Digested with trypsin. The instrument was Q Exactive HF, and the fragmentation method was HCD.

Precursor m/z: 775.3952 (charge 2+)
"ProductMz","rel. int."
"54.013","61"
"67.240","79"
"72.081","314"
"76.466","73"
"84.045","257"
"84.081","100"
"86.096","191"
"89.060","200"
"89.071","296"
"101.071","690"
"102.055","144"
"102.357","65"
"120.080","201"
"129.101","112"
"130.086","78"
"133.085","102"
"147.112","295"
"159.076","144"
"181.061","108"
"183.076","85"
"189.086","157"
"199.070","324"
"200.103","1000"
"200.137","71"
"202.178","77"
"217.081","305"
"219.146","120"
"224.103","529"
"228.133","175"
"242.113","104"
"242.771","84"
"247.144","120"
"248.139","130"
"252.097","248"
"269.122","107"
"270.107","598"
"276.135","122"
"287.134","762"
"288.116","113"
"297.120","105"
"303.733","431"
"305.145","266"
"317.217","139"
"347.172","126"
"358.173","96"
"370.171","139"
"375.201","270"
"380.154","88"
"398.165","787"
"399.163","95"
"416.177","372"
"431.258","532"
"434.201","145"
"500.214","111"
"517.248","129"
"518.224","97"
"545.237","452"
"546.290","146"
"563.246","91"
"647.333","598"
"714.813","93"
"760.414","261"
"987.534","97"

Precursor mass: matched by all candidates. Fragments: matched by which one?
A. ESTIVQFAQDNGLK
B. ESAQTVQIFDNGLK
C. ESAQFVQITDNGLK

C, peptide ESAQFVQITDNGLK.

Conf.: 99%
Matched peaks: 200.103 AQ internal, 398.165 b4-H2O, 287.134 SAQ internal, 101.071 immonium Q, 647.333 y6, 270.107 b3-H2O, 431.258 y4, 545.237 b5-H2O, 416.177 b4, 199.070 b2-H2O, 72.081 immonium V, 217.081 b2, 147.112 y1, 375.201 QFV internal, 760.414 y7, 84.045 immonium E-H2O, 120.080 immonium F, 86.096 immonium L/I, 228.133 VQ internal, 189.086 a2, 546.290 y5, 434.201 SAQF internal, 102.055 a1, 159.076 SA internal, 317.217 y3, 248.139 QF-CO internal, 347.172 AQF internal, 276.135 QF internal, 219.146 FV-CO internal, 247.144 FV internal, 288.116 b3, 129.101 y1-H2O, 269.122 SAQ-H2O internal, 84.081 immonium K-NH3, 987.534 y9, 563.246 b5, 130.086 y1-NH3, 200.137 VQ-CO internal